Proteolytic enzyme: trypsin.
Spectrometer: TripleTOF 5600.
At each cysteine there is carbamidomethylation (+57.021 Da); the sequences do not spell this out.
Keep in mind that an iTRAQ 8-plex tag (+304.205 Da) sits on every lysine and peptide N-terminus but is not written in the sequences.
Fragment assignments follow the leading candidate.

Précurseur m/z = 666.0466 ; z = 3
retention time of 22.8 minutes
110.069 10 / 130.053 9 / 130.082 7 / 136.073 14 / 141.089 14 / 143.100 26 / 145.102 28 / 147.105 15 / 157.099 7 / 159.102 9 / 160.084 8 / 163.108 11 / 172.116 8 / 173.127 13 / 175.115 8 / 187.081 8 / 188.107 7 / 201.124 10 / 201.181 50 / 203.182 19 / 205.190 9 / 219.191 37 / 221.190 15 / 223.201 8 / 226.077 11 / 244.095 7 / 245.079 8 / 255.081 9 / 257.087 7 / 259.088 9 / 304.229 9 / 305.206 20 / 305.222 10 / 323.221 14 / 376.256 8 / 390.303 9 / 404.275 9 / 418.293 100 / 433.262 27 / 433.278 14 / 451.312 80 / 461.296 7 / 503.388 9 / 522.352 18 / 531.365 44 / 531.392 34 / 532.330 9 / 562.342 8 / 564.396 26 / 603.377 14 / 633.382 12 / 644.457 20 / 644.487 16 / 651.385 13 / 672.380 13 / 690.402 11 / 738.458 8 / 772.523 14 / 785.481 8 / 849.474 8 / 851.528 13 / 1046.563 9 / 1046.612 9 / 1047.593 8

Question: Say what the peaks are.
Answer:
433.28	b1
451.31	y1
522.35	y2
532.33	b2
603.38	b3
633.38	y3-H2O
651.39	y3
672.38	b4-H2O
690.40	b4
785.48	b5-H2O
851.53	y5
1046.56	b8

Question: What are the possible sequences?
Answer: QVASLGEGVSLEAK
Conf.: near certain, 99%

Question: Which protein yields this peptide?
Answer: peptidylprolyl isomerase (Ahy_A09g041695, A0A445BDL3), residues 253 to 266; it is shared, with other genes numbering 3.

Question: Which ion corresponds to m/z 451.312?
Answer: m/z 451.312 is labelled y1, which refers to the last residue (K), charge 1+.